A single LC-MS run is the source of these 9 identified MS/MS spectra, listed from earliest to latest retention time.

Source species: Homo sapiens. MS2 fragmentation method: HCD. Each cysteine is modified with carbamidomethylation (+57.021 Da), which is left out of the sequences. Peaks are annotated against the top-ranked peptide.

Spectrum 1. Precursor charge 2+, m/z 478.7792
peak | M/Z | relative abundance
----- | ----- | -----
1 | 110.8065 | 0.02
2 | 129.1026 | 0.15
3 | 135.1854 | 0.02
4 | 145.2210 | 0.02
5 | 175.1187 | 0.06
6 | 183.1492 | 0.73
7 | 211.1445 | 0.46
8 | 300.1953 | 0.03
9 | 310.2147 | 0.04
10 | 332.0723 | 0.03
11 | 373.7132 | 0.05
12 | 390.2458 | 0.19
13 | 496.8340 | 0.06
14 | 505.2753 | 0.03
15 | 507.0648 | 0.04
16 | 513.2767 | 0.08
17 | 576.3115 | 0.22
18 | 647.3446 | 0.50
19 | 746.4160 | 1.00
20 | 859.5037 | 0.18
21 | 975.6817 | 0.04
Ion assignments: y1 +R = 175.12 | y3 +SK = 390.25 | y4 +D = 505.28 | y5 +A = 576.31 | y6 +A = 647.34 | y7 +V = 746.42 | y7 2+ = 373.71 | y8 +I = 859.50 | b2 +PI = 211.14 | b3 +V = 310.21 | a2 = 183.15
Top hit: PIVAADSKR
Reliability: 99%

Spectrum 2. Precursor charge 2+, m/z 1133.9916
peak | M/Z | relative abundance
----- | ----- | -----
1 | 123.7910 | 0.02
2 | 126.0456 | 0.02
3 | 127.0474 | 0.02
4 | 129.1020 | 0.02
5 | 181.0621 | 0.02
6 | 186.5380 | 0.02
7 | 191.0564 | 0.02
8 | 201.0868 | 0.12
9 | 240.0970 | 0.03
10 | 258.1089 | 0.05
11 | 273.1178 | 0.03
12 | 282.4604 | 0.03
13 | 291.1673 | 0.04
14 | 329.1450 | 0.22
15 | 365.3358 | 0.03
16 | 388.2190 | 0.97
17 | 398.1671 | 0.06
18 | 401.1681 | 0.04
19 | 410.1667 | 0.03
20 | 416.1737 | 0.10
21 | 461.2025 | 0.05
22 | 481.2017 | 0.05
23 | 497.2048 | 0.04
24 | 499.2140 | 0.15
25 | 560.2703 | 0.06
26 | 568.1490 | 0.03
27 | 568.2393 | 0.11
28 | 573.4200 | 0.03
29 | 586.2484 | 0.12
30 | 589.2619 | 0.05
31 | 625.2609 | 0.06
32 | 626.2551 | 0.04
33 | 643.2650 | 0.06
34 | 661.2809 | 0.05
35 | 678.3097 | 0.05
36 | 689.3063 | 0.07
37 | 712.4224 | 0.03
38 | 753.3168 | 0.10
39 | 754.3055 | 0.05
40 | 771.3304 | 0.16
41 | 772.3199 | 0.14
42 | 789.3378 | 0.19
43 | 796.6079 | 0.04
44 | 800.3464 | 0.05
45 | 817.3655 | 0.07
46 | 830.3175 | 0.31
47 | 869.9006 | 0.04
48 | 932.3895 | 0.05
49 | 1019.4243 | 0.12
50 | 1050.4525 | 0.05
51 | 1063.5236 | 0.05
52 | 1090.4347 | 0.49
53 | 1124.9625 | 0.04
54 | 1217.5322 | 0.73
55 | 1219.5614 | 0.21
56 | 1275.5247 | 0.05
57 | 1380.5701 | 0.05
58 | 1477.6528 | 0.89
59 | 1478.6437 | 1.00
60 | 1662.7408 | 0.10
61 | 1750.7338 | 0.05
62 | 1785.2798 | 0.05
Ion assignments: y3 +GSK = 291.17 | y4 +P = 388.22 | y6 +GD = 560.27 | y7 +E = 689.31 | y8 +Q = 817.37 | y9 +D = 932.39 | y10 +S = 1019.42 | y12 +PT = 1217.53 | y13 +Y = 1380.57 | y14 +P = 1477.65 | y16 +GQ = 1662.74 | b2 +AE = 201.09 | b3 +Q = 329.15 | b4 +S = 416.17 | b7 +TSG = 661.28 | b8 +Q = 789.34 | y1-H2O = 129.10 | y8-NH3 = 800.35 | b4-H2O = 398.17 | b5-H2O = 499.21 | b6-H2O = 586.25 | b7-H2O = 643.27 | b8-H2O = 771.33 | b8-NH3 = 772.32 | prec-NH3 2+ = 1124.96 | int EQ-H2O = 240.10 | int EQ = 258.11 | int SGQ = 273.12 | int PTSD = 401.17 | y14 iso1 = 1478.64
Top hit: AEQSTSGQPYPTSDQEGDPGSK selected as M+1
Reliability: 90%

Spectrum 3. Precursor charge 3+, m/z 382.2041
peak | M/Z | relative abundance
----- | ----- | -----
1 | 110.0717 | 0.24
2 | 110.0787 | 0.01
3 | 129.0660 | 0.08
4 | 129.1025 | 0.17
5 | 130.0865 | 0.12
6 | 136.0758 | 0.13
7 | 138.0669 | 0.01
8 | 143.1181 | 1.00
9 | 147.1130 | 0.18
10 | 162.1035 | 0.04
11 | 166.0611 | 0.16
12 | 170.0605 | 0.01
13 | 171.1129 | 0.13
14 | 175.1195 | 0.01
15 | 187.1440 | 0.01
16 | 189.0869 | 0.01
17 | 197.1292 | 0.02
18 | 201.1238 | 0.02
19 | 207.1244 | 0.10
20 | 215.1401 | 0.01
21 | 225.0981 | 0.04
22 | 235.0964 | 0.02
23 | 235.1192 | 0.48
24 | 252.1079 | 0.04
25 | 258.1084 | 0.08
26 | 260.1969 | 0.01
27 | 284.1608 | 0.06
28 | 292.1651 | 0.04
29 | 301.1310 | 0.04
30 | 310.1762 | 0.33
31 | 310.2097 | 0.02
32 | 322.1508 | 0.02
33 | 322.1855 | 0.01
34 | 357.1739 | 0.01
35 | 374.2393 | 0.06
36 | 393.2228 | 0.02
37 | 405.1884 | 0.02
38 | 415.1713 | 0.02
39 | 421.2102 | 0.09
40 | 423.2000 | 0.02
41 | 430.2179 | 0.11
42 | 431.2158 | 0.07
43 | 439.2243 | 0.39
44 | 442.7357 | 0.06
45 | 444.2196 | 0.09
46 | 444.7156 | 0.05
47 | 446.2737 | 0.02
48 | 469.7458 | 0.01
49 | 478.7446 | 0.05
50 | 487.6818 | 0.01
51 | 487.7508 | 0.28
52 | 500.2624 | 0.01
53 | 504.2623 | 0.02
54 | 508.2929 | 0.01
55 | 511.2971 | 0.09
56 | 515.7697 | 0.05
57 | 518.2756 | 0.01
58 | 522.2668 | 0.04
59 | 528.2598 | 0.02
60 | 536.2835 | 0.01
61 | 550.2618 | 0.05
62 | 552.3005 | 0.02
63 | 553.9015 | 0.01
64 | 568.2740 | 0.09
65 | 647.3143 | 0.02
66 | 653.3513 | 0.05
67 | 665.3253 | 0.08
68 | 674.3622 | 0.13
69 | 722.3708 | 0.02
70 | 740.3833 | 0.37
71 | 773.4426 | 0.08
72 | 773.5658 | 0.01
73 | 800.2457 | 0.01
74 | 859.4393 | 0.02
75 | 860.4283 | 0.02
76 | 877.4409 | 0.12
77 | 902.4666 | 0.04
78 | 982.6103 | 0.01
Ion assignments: y1 +K = 147.11 | y2 +Y = 310.18 | y4 +LE = 552.30 | y5 +T = 653.35 | y6 +S = 740.38 | y7 +H = 877.44 | y8 2+ +P = 487.75 | b2 +GI = 171.11 | y1-H2O = 129.10 | y1-NH3 = 130.09 | y2-H2O = 292.17 | y3-H2O = 421.21 | y6-H2O = 722.37 | y7-H2O = 859.44 | y7-H2O 2+ = 430.22 | y8-H2O 2+ = 478.74 | a2 = 143.12 | int TL-CO = 187.14 | int ST = 189.09 | int TL-H2O = 197.13 | int PH-CO = 207.12 | int TL = 215.14 | int HS = 225.10 | int PH = 235.12 | int PHS = 322.15 | int PHST = 423.20 | int STLE = 431.22 | int PHSTL = 536.28 | int PHSTLE = 665.33 | immonium H = 110.07 | immonium Y = 136.08
Top hit: GIPHSTLEYK
Reliability: 99%

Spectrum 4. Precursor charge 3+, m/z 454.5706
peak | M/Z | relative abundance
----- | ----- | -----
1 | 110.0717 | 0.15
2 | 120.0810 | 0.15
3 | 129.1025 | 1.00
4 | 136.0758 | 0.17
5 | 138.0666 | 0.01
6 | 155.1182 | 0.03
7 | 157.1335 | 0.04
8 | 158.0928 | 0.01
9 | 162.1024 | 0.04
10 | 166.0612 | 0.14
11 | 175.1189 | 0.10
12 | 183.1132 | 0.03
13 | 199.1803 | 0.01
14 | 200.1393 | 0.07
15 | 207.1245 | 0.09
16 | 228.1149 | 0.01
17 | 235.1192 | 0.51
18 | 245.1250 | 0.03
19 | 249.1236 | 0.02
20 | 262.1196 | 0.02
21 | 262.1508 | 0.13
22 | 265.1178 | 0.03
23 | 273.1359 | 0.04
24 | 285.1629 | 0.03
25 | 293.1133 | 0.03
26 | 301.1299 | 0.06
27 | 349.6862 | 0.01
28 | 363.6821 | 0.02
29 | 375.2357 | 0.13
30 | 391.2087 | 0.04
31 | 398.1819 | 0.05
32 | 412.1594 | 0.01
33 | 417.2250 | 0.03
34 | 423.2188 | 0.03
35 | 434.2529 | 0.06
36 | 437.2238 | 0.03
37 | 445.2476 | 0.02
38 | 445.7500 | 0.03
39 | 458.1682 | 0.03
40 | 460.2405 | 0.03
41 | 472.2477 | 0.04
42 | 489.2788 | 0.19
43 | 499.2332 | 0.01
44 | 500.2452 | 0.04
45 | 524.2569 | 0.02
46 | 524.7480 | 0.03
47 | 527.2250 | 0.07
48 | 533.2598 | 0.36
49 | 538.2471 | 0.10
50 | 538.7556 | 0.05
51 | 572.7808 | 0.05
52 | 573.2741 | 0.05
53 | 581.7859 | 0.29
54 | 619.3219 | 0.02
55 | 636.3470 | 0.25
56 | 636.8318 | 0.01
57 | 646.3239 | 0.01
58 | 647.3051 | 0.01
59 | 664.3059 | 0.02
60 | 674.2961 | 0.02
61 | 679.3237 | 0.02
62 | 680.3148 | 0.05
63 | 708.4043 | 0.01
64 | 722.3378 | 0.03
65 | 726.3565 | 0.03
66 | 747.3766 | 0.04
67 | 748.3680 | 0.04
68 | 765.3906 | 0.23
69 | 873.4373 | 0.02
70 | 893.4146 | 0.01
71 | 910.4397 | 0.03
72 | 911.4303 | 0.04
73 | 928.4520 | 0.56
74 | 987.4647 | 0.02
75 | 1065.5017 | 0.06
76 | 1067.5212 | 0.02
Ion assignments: y1 +R = 175.12 | y2 +S = 262.15 | y3 +L = 375.24 | y4 +N = 489.28 | y5 +F = 636.35 | y6 +E = 765.39 | y7 +Y = 928.45 | y8 +H = 1065.50 | y8 2+ = 533.26 | y9 2+ +P = 581.79 | b2 +AK = 200.14 | b4 +PH = 434.25 | b6 +YE = 726.36 | b6 2+ = 363.68 | b8 +FN = 987.46 | y1-NH3 = 158.09 | y2-NH3 = 245.13 | y4-NH3 = 472.25 | y5-NH3 = 619.32 | y6-H2O = 747.38 | y6-NH3 = 748.37 | y7-H2O = 910.44 | y7-NH3 = 911.43 | y8-H2O 2+ = 524.26 | y8-NH3 2+ = 524.75 | y9-H2O 2+ = 572.78 | y9-NH3 2+ = 573.27 | y10-H2O 2+ = 636.83 | b2-NH3 = 183.11 | b4-NH3 = 417.23 | int PH-CO = 207.12 | int PH = 235.12 | int FN = 262.12 | int YE-CO = 265.12 | int HY-CO = 273.14 | int YE = 293.11 | int HY = 301.13 | int PHY = 398.18 | int PHYE = 527.23 | int PHYEF = 674.30 | immonium H = 110.07 | immonium F = 120.08 | immonium Y = 136.08
Top hit: AKPHYEFNLSR
Reliability: 98%

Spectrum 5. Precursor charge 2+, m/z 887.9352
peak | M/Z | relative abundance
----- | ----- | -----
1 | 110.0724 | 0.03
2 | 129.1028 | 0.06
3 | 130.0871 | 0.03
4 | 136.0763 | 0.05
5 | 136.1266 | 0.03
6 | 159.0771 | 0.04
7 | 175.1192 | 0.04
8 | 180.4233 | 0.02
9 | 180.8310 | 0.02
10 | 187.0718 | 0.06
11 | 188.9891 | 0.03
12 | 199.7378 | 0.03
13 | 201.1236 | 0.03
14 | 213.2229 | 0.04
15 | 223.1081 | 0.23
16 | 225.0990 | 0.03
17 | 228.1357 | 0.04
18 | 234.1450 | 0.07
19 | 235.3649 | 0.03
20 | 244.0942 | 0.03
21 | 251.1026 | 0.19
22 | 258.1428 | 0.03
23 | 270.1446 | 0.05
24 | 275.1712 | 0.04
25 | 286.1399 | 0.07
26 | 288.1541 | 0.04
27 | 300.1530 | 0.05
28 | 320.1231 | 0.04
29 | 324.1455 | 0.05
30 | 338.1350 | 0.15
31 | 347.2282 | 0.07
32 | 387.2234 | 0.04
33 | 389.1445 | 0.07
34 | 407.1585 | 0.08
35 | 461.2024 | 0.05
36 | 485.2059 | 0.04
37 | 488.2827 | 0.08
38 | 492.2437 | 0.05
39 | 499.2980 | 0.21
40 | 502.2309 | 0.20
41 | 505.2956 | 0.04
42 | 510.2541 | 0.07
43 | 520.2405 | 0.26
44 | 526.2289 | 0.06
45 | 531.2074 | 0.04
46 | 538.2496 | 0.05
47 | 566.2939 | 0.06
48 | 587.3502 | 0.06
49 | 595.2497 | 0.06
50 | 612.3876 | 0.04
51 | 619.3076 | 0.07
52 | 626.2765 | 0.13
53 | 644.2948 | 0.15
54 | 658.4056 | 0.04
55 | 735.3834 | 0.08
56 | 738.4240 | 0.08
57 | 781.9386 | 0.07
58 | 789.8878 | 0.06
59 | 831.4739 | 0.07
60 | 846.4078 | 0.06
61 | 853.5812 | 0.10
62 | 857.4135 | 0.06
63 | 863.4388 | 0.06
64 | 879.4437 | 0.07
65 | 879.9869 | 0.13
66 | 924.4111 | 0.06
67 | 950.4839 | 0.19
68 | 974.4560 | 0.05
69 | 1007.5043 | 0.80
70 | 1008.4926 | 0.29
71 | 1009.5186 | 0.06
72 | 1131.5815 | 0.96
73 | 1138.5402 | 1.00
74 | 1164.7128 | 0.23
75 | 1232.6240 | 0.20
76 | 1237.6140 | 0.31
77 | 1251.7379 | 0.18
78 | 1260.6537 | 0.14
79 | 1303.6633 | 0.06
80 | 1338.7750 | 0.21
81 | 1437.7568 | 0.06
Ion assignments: y2 +SK = 234.15 | y3 +L = 347.23 | y5 +SA = 505.30 | y7 +TE = 735.38 | y8 +Q = 863.44 | y9 +S = 950.48 | y10 +G = 1007.50 | y11 +M = 1138.54 | y12 +V = 1237.61 | y12 2+ = 619.31 | b2 +SY = 251.10 | b3 +S = 338.14 | b5 +SL = 538.25 | y1-H2O = 129.10 | y1-NH3 = 130.09 | b3-H2O = 320.12 | b4-H2O = 407.16 | b5-H2O = 520.24 | a2 = 223.11 | a5 = 510.25 | int SA = 159.08 | int SL = 201.12 | int SSL-H2O = 270.14 | int SSL = 288.15 | int SSLV = 387.22 | immonium Y = 136.08
Top hit: SYSSLVMGSQTESALSK
Reliability: 90%

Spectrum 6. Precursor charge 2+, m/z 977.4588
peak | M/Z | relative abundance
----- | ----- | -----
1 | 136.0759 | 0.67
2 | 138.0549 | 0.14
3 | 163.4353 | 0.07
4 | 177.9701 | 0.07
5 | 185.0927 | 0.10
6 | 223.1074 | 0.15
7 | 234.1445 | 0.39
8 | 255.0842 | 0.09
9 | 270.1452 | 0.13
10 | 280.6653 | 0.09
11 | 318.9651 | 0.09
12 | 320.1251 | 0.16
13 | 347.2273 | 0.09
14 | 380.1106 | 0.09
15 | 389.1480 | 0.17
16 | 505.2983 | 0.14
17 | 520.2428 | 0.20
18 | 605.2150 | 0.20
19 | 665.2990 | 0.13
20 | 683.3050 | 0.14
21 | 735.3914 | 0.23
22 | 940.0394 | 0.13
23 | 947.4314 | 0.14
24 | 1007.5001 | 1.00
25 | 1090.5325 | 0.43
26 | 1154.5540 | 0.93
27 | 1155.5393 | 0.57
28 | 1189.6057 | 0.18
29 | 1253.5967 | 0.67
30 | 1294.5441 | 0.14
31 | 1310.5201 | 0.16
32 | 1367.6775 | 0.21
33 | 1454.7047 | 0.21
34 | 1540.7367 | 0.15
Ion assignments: y2 +SK = 234.14 | y3 +L = 347.23 | y5 +SA = 505.30 | y7 +TE = 735.39 | y10 +GSQ = 1007.50 | y11 +M(ox) = 1154.55 | y12 +V = 1253.60 | y15 +SSL = 1540.74 | b8 = 947.43 | y11-CH4SO = 1090.53 | y12-CH4SO = 1189.61 | b6-H2O = 683.31 | a2 = 223.11 | immonium Y = 136.08
Top hit: YSYSSLVM(ox)GSQTESALSK
Reliability: 90%

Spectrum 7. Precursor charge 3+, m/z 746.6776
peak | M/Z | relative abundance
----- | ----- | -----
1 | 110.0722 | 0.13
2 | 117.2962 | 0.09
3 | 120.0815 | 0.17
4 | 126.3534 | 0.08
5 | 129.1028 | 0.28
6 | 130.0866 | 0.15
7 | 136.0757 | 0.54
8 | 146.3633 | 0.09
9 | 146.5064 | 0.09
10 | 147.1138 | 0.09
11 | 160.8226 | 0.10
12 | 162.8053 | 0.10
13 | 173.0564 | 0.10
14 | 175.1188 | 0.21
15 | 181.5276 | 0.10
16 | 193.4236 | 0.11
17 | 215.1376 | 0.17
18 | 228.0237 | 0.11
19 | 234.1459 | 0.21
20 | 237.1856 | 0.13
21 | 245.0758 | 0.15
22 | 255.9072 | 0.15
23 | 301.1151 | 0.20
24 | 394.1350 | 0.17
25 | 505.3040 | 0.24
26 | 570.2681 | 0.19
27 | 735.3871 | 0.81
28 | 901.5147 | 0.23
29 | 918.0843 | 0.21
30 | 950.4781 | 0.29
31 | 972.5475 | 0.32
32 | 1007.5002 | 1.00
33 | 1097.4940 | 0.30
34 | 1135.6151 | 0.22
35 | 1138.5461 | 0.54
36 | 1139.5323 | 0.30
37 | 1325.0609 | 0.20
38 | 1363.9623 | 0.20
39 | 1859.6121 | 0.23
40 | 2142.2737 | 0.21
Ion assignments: y1 +K = 147.11 | y2 +S = 234.15 | y5 +SAL = 505.30 | y7 +TE = 735.39 | y9 +SQ = 950.48 | y10 +G = 1007.50 | y11 +M = 1138.55 | b2 +GD = 173.06 | b3 +Q = 301.12 | y1-H2O = 129.10 | y1-NH3 = 130.09 | immonium Y = 136.08
Top hit: GDQYSYSSLVMGSQTESALSK
Reliability: 90%

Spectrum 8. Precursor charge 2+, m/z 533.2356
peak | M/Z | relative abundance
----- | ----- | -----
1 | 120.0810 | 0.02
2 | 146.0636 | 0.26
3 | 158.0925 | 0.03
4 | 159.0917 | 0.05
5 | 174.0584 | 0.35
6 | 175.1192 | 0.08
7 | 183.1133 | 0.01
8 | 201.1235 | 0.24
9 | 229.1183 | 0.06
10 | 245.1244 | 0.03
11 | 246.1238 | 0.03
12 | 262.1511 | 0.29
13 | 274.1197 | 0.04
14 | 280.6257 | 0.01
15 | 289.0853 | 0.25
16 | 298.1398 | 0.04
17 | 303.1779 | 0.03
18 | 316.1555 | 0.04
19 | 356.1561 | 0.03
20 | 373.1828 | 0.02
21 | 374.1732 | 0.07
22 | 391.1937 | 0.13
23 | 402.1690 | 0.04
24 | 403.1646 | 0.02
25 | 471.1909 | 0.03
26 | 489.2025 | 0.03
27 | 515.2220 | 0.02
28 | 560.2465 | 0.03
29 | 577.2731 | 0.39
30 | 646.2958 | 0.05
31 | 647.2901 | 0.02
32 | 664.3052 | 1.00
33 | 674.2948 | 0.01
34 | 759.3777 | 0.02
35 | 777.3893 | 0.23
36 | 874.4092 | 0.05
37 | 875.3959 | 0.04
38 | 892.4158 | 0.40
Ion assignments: y1 +R = 175.12 | y2 +S = 262.15 | y3 +E = 391.19 | y4 +W = 577.27 | y5 +S = 664.31 | y6 +L = 777.39 | y7 +D = 892.42 | b1 +(ac)-M = 174.06 | b2 +D = 289.09 | b3 +L = 402.17 | b4 +S = 489.20 | y1-NH3 = 158.09 | y2-NH3 = 245.12 | y3-H2O = 373.18 | y4-NH3 = 560.25 | y4-NH3 2+ = 280.63 | y5-H2O = 646.30 | y6-H2O = 759.38 | y7-H2O = 874.41 | y7-NH3 = 875.40 | b4-H2O = 471.19 | a1 = 146.06 | a3 = 374.17 | int LS-H2O = 183.11 | int LS = 201.12 | int DL = 229.12 | int SW-CO = 246.12 | int SW = 274.12 | int SWE = 403.16 | immonium W = 159.09
Top hit: (ac)-MDLSWESR
Reliability: 99%

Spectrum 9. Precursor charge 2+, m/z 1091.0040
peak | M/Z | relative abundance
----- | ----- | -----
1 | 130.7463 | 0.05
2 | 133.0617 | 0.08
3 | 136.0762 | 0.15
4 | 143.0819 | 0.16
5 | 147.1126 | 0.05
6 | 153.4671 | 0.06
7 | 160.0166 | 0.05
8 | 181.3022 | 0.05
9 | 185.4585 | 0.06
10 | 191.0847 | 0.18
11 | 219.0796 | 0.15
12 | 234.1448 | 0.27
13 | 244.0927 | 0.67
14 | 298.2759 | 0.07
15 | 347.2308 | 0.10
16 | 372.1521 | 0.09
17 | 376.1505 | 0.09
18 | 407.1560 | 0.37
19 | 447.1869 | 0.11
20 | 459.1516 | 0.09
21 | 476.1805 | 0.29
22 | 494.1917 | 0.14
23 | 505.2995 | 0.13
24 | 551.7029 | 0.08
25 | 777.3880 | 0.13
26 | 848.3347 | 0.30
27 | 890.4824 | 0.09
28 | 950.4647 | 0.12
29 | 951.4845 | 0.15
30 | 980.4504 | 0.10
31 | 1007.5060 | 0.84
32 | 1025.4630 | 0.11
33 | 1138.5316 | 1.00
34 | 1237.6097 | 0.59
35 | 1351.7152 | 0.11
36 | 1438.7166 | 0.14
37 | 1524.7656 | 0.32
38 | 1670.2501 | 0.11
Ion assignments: y1 +K = 147.11 | y2 +S = 234.14 | y3 +L = 347.23 | y5 +SA = 505.30 | y9 = 950.46 | y10 +G = 1007.51 | y11 +M = 1138.53 | y12 +V = 1237.61 | y15 +SSL = 1524.77 | b2 +DQ = 244.09 | b3 +Y = 407.16 | b4 +S = 494.19 | b4-H2O = 476.18 | b9-H2O = 1025.46 | immonium Y = 136.08
Top hit: DQYSYSSLVMGSQTESALSK
Reliability: 99%